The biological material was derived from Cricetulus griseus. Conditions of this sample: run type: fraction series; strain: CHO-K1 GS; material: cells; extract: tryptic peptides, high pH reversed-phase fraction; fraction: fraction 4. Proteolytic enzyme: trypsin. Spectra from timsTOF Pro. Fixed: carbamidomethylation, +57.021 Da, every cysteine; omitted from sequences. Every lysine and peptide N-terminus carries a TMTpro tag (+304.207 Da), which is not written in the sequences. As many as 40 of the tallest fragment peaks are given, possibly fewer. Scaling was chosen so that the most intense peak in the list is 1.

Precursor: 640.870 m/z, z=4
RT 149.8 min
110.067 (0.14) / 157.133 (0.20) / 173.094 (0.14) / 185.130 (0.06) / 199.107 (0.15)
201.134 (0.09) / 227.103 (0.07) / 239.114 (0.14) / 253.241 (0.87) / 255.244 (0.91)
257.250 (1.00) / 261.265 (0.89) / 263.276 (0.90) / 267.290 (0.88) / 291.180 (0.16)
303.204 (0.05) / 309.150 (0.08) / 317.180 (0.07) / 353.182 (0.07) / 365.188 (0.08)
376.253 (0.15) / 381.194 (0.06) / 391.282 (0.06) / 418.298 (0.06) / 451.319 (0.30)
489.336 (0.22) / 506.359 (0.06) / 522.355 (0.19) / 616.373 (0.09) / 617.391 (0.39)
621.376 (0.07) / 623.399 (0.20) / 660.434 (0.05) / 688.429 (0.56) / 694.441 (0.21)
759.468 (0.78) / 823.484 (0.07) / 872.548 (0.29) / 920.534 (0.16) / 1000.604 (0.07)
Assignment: ALQAAIQQLAEAQPEATAK (prob. 99%)
Elemental formula: C100[13C]14H192N26[15N]4O35; Monoisotopic mass: 2559.4517 Da; Bonds covered: 13 of 18; Order not shown by the fragments: Q8-Q13
Annotation:
  303.204 y3-H2O++
  376.253 b1
  451.319 y1
  489.336 b2
  522.355 y2
  617.391 b3
  623.399 y3
  660.434 a4
  688.429 b4
  694.441 y4
  759.468 b5
  823.484 y5
  872.548 b6
  920.534 y6
  1000.604 b7